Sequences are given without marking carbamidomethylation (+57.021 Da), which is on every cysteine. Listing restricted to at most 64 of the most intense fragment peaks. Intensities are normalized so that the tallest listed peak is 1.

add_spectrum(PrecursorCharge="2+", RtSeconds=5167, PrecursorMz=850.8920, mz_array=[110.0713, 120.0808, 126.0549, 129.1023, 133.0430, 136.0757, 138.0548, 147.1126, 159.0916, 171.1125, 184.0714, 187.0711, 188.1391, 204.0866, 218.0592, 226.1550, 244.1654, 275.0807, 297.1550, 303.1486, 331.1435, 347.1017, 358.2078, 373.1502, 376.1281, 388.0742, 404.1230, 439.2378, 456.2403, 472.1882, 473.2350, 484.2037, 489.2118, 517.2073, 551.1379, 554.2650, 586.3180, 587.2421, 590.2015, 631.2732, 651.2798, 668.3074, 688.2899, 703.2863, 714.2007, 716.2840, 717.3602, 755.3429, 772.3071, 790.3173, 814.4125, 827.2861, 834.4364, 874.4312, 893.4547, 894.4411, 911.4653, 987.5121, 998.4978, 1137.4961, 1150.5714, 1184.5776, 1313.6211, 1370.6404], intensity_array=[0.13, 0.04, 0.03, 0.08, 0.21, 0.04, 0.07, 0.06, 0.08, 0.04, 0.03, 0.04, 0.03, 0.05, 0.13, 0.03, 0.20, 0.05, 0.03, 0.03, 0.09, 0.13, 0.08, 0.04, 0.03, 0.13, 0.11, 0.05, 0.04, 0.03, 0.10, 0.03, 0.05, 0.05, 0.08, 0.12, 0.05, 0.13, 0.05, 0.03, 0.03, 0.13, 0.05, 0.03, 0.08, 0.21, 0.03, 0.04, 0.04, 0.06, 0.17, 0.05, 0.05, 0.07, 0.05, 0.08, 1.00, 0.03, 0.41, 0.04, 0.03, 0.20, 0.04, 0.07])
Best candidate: IGCGEWSPPMIDNPK, probability 99%
Monoisotopic mass: 1699.7698 Da
Mass error: -0.2 ppm
Intensity explained: 72%
Cleavages seen: 13 of 14
Neutral mass: 1699.769 Da
Interpreted peaks:
129.10 y1-H2O
133.04 immonium C(cam)
147.11 y1
159.09 immonium W
171.11 b2
187.07 int. GE
218.06 int. GC
226.16 y2-H2O
244.17 y2
275.08 int. GCG
303.15 a3
331.14 b3
347.10 int. CGE
358.21 y3
373.15 int. GEW
404.12 int. GCGE
439.24 int. PPMI
456.24 y8 2+
473.24 y4
489.21 a5
517.21 b5
554.27 int. PPMID
586.32 y5
668.31 int. PPMIDN
703.29 b6
717.36 y6
772.31 b7-H2O
790.32 b7
814.41 y7
893.45 y8-H2O
894.44 y8-NH3
911.47 y8
998.50 y9
1184.58 y10
1313.62 y11
1370.64 y12

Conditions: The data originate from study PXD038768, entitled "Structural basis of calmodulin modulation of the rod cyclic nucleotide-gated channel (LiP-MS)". Derived from Bos taurus. Experimental condition: material: rod outer segment membranes. Protease used: trypsin. Precursors were fragmented using HCD; instrument: Orbitrap Exploris 480.